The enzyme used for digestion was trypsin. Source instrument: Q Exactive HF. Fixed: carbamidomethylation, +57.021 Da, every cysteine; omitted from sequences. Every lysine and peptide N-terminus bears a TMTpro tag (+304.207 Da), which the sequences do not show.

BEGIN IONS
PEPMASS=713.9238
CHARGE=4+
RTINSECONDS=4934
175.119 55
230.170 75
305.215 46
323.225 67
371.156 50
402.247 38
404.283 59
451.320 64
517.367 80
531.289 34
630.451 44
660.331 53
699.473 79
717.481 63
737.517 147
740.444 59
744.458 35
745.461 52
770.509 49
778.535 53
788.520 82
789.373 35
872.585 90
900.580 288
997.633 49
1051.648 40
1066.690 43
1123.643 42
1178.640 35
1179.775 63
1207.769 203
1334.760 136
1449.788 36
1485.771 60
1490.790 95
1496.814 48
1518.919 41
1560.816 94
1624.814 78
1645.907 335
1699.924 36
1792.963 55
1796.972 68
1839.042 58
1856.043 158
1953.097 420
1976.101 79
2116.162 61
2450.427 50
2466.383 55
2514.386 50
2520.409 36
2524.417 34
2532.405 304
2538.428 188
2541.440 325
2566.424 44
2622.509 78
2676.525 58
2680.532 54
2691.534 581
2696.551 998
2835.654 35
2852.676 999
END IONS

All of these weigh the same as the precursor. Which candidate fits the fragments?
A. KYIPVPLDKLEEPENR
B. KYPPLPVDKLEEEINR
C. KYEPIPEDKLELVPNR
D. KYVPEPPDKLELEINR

It is B, KYPPLPVDKLEEEINR.

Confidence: 99%
Peak annotations:
y1 175.12
whole tag 305.22
y3 402.25
y4 531.29
y5 660.33
b1 737.52
int. PVDK 744.46
y6 789.37
a2 872.59
b2 900.58
b3 997.63
a5 1179.78
b5 1207.77
y8 1334.76
y9 1449.79
b8 1518.92
y11 1645.91
y13 1856.04
y14 1953.10
y15 2116.16
prec 2852.68